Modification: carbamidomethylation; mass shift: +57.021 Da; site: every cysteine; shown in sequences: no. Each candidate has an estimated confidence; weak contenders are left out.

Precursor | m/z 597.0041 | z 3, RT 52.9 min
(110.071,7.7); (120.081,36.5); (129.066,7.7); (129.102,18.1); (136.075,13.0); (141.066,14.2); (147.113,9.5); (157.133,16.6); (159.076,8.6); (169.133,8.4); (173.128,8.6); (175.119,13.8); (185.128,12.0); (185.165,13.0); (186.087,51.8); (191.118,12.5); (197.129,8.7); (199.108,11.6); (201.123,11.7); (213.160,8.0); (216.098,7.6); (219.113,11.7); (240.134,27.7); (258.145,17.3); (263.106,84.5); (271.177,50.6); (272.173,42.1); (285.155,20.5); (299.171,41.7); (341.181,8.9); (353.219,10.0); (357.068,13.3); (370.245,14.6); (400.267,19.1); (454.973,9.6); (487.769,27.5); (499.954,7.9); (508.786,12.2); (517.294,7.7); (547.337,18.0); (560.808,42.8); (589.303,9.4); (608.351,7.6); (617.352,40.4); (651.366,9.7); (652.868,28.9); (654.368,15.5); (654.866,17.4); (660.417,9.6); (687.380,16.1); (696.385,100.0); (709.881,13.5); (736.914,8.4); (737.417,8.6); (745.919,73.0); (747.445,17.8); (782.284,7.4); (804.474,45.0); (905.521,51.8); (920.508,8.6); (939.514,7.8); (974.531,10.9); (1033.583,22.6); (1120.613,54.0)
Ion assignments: immonium F = 120.081 | int. GA = 129.066 | int. SA-H2O = 141.066 | int. AI-CO = 157.133 | int. SA = 159.076 | int. LS-CO = 173.128 | y1 = 175.119 | int. AI = 185.128 | int. IV-CO = 185.165 | b3 = 186.087 | int. LS = 201.123 | int. IV = 213.160 | int. SQ = 216.098 | int. VSA-H2O = 240.134 | int. VSA = 258.145 | a4 = 271.177 | y2 = 272.173 | b4 = 299.171 | y3 = 400.267 | y9-NH3++ = 508.786 | y9++ = 517.294 | y4 = 547.337 | y10++ = 560.808 | y11-H2O++ = 608.351 | y11++ = 617.352 | y12++ = 652.868 | y5 = 660.417 | y13-H2O++ = 687.380 | y13++ = 696.385 | y14-H2O++ = 736.914 | y14-H2O++ 13C = 737.417 | y14++ = 745.919 | y6 = 747.445 | y7 = 804.474 | y8 = 905.521 | y9 = 1033.583 | y10 = 1120.613
Sequence: GGAIVSALSQTGSLFKPR, 0.99
Calculated mass: 1787.9894 Da
Explained intensity: 71%
Bonds covered: 15 of 17
From protein: Small ribosomal subunit protein mS29 (DAP3, P51398)
Organism: Homo sapiens
Measured neutral mass: 1787.990 Da
Order not shown by the fragments: G1-A3

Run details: Sample origin: Homo sapiens. Spectra were acquired by HCD fragmentation.